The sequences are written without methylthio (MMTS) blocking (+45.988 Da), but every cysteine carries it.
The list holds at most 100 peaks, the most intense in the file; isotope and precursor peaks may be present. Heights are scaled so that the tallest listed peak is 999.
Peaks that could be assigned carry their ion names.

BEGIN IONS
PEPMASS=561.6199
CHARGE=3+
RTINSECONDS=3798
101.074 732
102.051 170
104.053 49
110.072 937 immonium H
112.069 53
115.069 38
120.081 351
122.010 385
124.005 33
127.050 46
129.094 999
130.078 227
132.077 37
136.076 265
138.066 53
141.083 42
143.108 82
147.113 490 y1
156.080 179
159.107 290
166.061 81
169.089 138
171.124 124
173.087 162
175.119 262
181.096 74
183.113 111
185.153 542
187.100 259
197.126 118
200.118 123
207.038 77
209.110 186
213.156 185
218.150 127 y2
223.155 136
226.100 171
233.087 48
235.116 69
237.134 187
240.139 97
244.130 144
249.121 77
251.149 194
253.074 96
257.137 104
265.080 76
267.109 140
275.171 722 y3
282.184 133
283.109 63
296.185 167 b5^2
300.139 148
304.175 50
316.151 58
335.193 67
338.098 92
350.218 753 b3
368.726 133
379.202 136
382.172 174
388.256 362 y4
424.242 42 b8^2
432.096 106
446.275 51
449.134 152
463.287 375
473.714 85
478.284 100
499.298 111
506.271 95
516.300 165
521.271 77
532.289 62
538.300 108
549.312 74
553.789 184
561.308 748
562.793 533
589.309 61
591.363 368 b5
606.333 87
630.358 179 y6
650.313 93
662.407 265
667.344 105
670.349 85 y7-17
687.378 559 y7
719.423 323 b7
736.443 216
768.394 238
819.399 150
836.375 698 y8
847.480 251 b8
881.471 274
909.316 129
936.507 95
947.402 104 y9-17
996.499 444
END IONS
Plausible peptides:
1. IVHIQAGQCGNQIGAK, 0.50
2. IVHLQAGQCGNQIGAK, 0.50

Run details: The sample was obtained from Gallus gallus. The study asks how chicken astrovirus infection, linked to white chick syndrome, changes the spleen proteome. Twenty-one-day-old specific-pathogen-free White Leghorn chickens were orally infected with the virus or given PBS, and spleens taken 4 days later were compared by label-free quantitative proteomics and integrated with earlier RNA-seq data. Recorded for this sample: strain: specific-pathogen-free White Leghorn; material: spleen; time: 4 days post-infection. The proteins had been digested by trypsin. The instrument used was Q Exactive.